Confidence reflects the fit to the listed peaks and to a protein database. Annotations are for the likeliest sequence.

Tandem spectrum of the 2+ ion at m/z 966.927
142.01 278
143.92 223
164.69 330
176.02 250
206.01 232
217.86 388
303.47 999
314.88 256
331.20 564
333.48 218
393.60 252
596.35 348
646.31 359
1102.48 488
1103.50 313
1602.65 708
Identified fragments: 331.20 is y3+ +PSK; 646.31 is y6+ +GEE; 1102.48 is b10+; 1602.65 is b15+
Peptide call: KDNSEQEEAANAGEEPSK
Confidence in the match: 0.60
Neutral mass: 1931.839 Da

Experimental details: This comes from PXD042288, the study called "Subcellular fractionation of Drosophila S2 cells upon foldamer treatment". The sample analysed here came from Drosophila melanogaster. Sample conditions: material: cultured cells; medium: Schneider's Drosophila medium; time: 48 h. Proteolytic enzyme: trypsin. The peptide ions were fragmented by HCD; the mass spectrometer was Q Exactive HF.